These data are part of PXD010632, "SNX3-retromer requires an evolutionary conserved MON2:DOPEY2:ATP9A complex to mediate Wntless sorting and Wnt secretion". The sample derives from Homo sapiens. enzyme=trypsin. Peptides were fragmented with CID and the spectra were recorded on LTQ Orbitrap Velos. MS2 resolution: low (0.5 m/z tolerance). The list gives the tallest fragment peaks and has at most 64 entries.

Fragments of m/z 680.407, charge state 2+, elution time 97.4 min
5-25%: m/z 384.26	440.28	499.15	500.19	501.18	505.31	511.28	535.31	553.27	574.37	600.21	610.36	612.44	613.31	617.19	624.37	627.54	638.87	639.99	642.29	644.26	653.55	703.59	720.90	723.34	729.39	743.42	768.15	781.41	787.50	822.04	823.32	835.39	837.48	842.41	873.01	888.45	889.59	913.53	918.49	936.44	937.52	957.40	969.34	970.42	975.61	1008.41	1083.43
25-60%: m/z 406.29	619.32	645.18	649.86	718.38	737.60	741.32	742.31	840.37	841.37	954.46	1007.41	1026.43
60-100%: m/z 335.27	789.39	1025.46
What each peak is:
mz,ion
335.27,y3 +PGR(+6)
406.29,y4 +A
505.31,y5 +V
619.32,y6 +N
718.38,y7 +V
789.39,y8 +A
888.45,y9 +V
975.61,y10 +S
642.29,b7
741.32,b8 +V
954.46,b10 +NV
1025.46,b11 +A
553.27,b6-H2O
624.37,b7-H2O
723.34,b8-H2O
837.48,b9-H2O
936.44,b10-H2O
1026.43,b11 isotope
Suggested sequence: SLALSVAVNVAPGR(+6)
Assignment confidence: very high
Not ruled out: nothing close
Modified residues: a heavy SILAC label on R14 | Bond coverage: 8 of 13 | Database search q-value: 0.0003 | From protein: Stalled ribosome sensor GCN1 (GCN1, Q92616) | Protein positions: 2486-2499 | Protein's organism: Homo sapiens | Order not shown by the fragments: S1-L4, P12-R14